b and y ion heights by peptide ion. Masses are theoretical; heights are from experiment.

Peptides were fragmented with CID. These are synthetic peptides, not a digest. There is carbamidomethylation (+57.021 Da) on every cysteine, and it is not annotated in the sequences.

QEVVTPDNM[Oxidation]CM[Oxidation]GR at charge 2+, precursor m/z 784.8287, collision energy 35
258.108 3 b(2)
357.177 9 b(3)
456.245 6 b(4)
458.160 3 y(7)++
506.686 11 y(8)++
539.206 9 y(4)
557.293 34 b(5)
606.744 5 y(10)++
656.278 6 y(11)++
686.242 2 y(5)
720.799 1 y(12)++
769.373 2 b(7)
800.285 7 y(6)
915.312 2 y(7)
1012.365 100 y(8)
1113.412 47 y(9)
1212.481 14 y(10)
1311.549 5 y(11)

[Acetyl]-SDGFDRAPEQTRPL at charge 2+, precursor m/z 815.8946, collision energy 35
302.098 1 b(3)
385.256 1 y(3)
420.732 3 y(7)++
486.303 1 y(4)
534.301 34 y(9)++
591.815 1 y(10)++
614.362 7 y(5)
665.349 1 y(11)++
693.860 100 y(12)++
701.821 18 b(12)++
720.295 6 b(6)
743.405 1 y(6)
750.347 2 b(13)++
751.373 1 y(13)++
791.332 6 b(7)
840.457 14 y(7)
911.495 11 y(8)
1017.427 8 b(9)
1145.486 2 b(10)
1246.533 1 b(11)
1386.712 1 y(12)

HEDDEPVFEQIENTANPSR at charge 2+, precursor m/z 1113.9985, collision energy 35
359.204 12 y(3)
382.136 4 b(3)
473.247 9 y(4)
497.163 26 b(4)
544.284 6 y(5)
626.205 41 b(5)
645.331 9 y(6)
723.258 2 b(6)
759.374 28 y(7)
801.400 2 y(14)++
822.326 21 b(7)
888.417 32 y(8)
969.395 18 b(8)
983.427 1 b(17)++
1001.501 20 y(9)
1045.469 3 y(18)++
1098.438 20 b(9)
1129.560 25 y(10)
1226.496 14 b(10)
1258.602 30 y(11)
1339.580 20 b(11)
1405.671 50 y(12)
1468.623 19 b(12)
1504.739 6 y(13)
1582.666 7 b(13)
1601.792 100 y(14)
1683.713 4 b(14)
1730.834 32 y(15)
1754.750 7 b(15)
1845.861 15 y(16)
1868.793 25 b(16)
1960.888 25 y(17)

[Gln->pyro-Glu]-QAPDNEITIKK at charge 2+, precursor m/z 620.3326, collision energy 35
275.208 12 y(2)
280.129 4 b(3)
388.292 6 y(3)
395.156 2 b(4)
423.258 39 y(7)++
480.772 1 y(8)++
489.340 31 y(4)
509.199 31 b(5)
529.298 100 y(9)++
547.280 3 b(10)++
564.817 5 y(10)++
602.424 70 y(5)
638.242 37 b(6)
731.466 32 y(6)
751.326 9 b(7)
845.509 18 y(7)
852.373 8 b(8)
960.536 6 y(8)
965.457 1 b(9)
1057.589 3 y(9)
1093.552 8 b(10)

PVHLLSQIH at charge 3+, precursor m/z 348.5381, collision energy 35
156.077 18 y(1)
167.597 3 b(3)++
197.128 39 b(2)
199.113 42 y(3)++
224.139 9 b(4)++
242.629 6 y(4)++
269.161 15 y(2)
280.681 33 b(5)++
299.171 24 y(5)++
324.197 15 b(6)++
334.187 76 b(3)
388.227 18 b(7)++
397.219 3 y(3)
424.243 9 y(7)++
444.769 45 b(8)++
447.271 45 b(4)
473.777 27 y(8)++
484.251 100 y(4)
597.336 18 y(5)
775.446 3 b(7)

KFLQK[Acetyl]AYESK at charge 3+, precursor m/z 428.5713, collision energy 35
234.145 7 y(2)
259.160 3 b(4)++
263.629 10 y(4)++
276.171 1 b(2)
299.148 4 y(5)++
344.213 75 b(5)++
363.187 12 y(3)
379.732 57 b(6)++
384.200 19 y(6)++
389.255 6 b(3)
448.230 9 y(7)++
461.263 12 b(7)++
504.772 3 y(8)++
517.313 10 b(4)
525.785 3 b(8)++
526.251 100 y(4)
569.301 3 b(9)++
578.306 2 y(9)++
597.288 36 y(5)
687.419 15 b(5)
758.456 8 b(6)
767.393 5 y(6)

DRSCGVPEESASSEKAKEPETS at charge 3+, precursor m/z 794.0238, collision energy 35
272.135 2 b(2)
338.148 2 b(6)++
359.167 2 b(3)
386.674 1 b(7)++
433.193 17 y(4)
445.235 5 y(8)++
451.195 1 b(8)++
509.756 2 y(9)++
515.717 5 b(9)++
519.198 2 b(4)
553.272 5 y(10)++
559.233 4 b(10)++
562.235 4 y(5)
576.219 6 b(5)
594.751 5 b(11)++
596.788 7 y(11)++
632.307 6 y(12)++
638.267 7 b(12)++
675.288 100 b(6)
690.330 10 y(6)
740.344 36 y(14)++
746.304 9 b(14)++
761.368 43 y(7)
772.341 12 b(7)
804.865 2 y(15)++
810.352 2 b(15)++
845.870 19 b(16)++
853.392 17 y(16)++
889.463 13 y(8)
901.383 23 b(8)
902.926 8 y(17)++
909.918 32 b(17)++
931.437 5 y(18)++
974.439 51 b(18)++
1011.452 5 y(19)++
1018.505 7 y(9)
1022.966 2 b(19)++
1030.426 23 b(9)
1054.968 3 y(20)++
1087.487 27 b(20)++
1105.537 7 y(10)
1117.458 7 b(10)
1138.011 2 b(21)++
1188.495 9 b(11)
1192.569 9 y(11)
1263.606 2 y(12)
1275.527 5 b(12)
1350.638 2 y(13)
1362.559 3 b(13)
1491.602 7 b(14)

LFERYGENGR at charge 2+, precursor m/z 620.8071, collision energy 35
175.119 1 y(1)
232.140 5 y(2)
261.160 10 b(2)
266.627 1 y(5)++
346.183 56 y(3)
348.159 1 y(6)++
390.202 6 b(3)
426.210 100 y(7)++
475.226 7 y(4)
490.731 12 y(8)++
505.241 1 b(8)++
532.247 37 y(5)
533.751 11 b(9)++
546.303 32 b(4)
564.265 11 y(9)++
695.311 61 y(6)
709.367 9 b(5)
766.388 12 b(6)
851.412 3 y(7)
895.431 78 b(7)
980.454 2 y(8)
1009.474 12 b(8)
1066.495 20 b(9)

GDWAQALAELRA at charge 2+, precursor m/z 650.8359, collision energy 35
246.156 7 y(2)
359.135 11 b(3)
430.172 6 b(4)
488.283 17 y(4)
558.231 5 b(5)
559.320 25 y(5)
564.812 6 y(10)++
606.312 100 b(11)++
622.325 3 y(11)++
629.268 10 b(6)
672.404 14 y(6)
742.352 15 b(7)
743.441 20 y(7)
813.389 15 b(8)
871.500 10 y(8)
942.432 13 b(9)
1055.516 13 b(10)